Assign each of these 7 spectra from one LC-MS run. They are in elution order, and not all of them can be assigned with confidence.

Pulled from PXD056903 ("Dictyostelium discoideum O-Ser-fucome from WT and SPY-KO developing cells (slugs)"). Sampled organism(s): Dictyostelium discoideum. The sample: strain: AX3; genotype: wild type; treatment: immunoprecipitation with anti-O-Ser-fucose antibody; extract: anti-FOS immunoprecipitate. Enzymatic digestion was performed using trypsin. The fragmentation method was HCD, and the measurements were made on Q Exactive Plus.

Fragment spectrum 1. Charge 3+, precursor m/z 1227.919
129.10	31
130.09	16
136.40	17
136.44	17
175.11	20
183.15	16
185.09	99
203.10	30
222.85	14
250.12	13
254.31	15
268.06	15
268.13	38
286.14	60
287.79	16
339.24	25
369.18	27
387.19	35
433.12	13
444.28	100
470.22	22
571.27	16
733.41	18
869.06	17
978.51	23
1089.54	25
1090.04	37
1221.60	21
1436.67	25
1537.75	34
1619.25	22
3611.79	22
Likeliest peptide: TTTTTTTTTTSSTSEPIKSPNSSSSTN[Deamidated]SSASTTPTVK selected as M+1
Confidence in the match: doubtful
Other possibilities: TTTTTTTTTTSSTSEPIKSPN[Deamidated]SSSSTNSSASTTPTVK selected as M+1 (doubtful)
Precursor neutral mass: 3680.735 Da (M+1 peak)
Peak annotations (top candidate): 444.28 (y4), 733.41 (y7), 978.51 (y10), 1090.04 (y22^2), 1436.67 (y29^2), 1537.75 (y31^2), 203.10 (b2), 1619.25 (b33^2), 129.10 (y1-18), 130.09 (y1-17), 185.09 (b2-18), 286.14 (b3-18), 387.19 (b4-18), 175.11 (a2), 1221.60 (p-18^3), 339.24 (int. PIK)

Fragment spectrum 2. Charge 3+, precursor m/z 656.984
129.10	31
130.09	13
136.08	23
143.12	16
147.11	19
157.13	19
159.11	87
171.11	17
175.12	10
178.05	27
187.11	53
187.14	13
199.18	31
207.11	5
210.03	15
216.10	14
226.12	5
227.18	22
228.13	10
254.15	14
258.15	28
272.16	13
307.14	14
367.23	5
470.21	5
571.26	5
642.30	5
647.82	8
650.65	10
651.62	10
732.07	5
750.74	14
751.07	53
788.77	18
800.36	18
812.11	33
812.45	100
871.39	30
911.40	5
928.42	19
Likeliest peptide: ILSQSFESNESHYEVAK selected as M+1
Confidence in the match: doubtful
Precursor neutral mass: 1967.930 Da (M+1 peak)
Peak annotations: 147.11 (y1), 159.11 (y3^2), 871.39 (y15^2), 227.18 (b2), 129.10 (y1-18), 130.09 (y1-17), 199.18 (a2), 650.65 (p-18^3), 136.08 (imm Y)

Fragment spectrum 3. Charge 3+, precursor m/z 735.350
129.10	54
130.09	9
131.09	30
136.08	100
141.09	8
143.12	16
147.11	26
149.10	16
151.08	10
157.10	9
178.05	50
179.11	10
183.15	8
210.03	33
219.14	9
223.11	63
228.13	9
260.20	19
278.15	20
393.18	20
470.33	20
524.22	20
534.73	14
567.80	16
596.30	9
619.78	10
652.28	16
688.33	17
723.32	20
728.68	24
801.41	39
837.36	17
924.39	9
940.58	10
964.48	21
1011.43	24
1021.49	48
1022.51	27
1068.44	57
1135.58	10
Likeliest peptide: KTQTDNIYGIGSSNAQMDMK selected as M+2
Confidence in the match: fairly confident
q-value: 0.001 | Precursor neutral mass: 2203.028 Da (M+2 peak) | Order not fixed by the main ion series: K1-N6
Peak annotations: 147.11 (y1), 278.15 (y2), 393.18 (y3), 524.22 (y4), 652.28 (y5), 723.32 (y6), 837.36 (y7), 924.39 (y8), 1011.43 (y9), 1068.44 (y10), 534.73 (y10^2), 619.78 (y12^2), 688.33 (b6), 801.41 (b7), 964.48 (b8), 1021.49 (b9), 567.80 (b10^2), 596.30 (b11^2), 129.10 (y1-18), 130.09 (y1-17), 728.68 (p-18^3), 228.13 (int. NI), 136.08 (imm Y)

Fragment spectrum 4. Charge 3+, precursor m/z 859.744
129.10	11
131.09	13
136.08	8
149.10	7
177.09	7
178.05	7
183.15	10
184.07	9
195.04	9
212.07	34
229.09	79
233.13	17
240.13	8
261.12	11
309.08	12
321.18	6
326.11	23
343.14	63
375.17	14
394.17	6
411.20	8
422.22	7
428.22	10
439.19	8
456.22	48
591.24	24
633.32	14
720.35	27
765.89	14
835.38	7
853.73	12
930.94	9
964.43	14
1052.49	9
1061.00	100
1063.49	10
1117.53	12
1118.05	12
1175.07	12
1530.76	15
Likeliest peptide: NNNLPYNTDPIEKVEDSPNTSSK selected as M+1
Confidence in the match: confident
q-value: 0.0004 | Precursor neutral mass: 2576.210 Da (M+1 peak) | Order not fixed by the main ion series: P5-Y6, N7-D9, P10-K13, P18-N19, S21-K23
Peak annotations: 321.18 (y3), 422.22 (y4), 633.32 (y6), 720.35 (y7), 835.38 (y8), 964.43 (y9), 1063.49 (y10), 1530.76 (y14), 765.89 (y14^2), 930.94 (y17^2), 1061.00 (y19^2), 229.09 (b2), 343.14 (b3), 456.22 (b4), 129.10 (y1-18), 1052.49 (y19-17^2), 212.07 (b2-17), 326.11 (b3-17), 439.19 (b4-17), 428.22 (a4), 853.73 (p-17^3), 233.13 (int. PY-28), 261.12 (int. PY), 375.17 (int. PYN), 591.24 (int. PYNTD), 136.08 (imm Y)

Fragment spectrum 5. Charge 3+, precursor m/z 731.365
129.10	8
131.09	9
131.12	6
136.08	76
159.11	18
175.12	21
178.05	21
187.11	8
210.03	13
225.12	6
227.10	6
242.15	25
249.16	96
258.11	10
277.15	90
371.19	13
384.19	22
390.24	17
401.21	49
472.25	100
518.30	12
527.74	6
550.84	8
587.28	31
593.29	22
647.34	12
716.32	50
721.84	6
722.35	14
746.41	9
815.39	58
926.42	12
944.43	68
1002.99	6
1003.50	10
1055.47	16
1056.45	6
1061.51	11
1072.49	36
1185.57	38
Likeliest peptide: unidentified
Precursor neutral mass: 2191.073 Da

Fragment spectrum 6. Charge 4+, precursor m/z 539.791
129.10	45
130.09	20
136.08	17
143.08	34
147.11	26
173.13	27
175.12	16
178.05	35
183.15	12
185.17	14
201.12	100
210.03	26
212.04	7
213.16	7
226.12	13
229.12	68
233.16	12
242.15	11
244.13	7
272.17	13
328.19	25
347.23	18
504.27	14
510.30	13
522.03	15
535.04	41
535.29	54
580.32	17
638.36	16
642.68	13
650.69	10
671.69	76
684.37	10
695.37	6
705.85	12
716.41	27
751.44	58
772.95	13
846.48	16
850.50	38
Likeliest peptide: AASSM[Oxidation]FISLDKDKDGIISIK selected as M+1
Confidence in the match: fairly confident
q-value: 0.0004 | Precursor neutral mass: 2155.135 Da (M+1 peak) | Order not fixed by the main ion series: S4-M5, S8-K13, D14-I17, S18-I19
Peak annotations: 147.11 (y1), 347.23 (y3), 716.41 (y13^2), 772.95 (y14^2), 846.48 (y15^2), 642.68 (y17^3), 671.69 (y18^3), 695.37 (y19^3), 143.08 (b2), 705.85 (b13^2), 129.10 (y1-18), 130.09 (y1-17), 535.04 (p-18^4), 535.29 (p-17^4)

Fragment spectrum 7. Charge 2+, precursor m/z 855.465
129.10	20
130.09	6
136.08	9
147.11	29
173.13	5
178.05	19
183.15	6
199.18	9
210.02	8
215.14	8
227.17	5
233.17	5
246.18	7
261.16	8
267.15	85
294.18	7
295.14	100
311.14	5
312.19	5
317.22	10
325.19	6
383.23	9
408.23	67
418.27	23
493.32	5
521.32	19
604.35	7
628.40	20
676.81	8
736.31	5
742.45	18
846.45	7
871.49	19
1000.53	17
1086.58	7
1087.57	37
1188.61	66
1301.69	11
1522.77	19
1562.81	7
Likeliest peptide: FFLITSEENPITAVK selected as M+1
Confidence in the match: confident
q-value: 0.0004 | Precursor neutral mass: 1708.915 Da (M+1 peak) | Order not fixed by the main ion series: P10-I11
Peak annotations: 147.11 (y1), 246.18 (y2), 317.22 (y3), 418.27 (y4), 628.40 (y6), 742.45 (y7), 871.49 (y8), 1000.53 (y9), 1087.57 (y10), 1188.61 (y11), 1301.69 (y12), 295.14 (b2), 408.23 (b3), 521.32 (b4), 1562.81 (b14), 129.10 (y1-18), 130.09 (y1-17), 604.35 (b5-18), 267.15 (a2), 493.32 (a4), 846.45 (p-17^2), 199.18 (int. LI-28), 215.14 (int. IT), 227.17 (int. LI), 233.17 (int. FL-28), 261.16 (int. FL), 294.18 (int. PIT-18), 312.19 (int. PIT), 325.19 (int. NPI), 383.23 (int. PITA)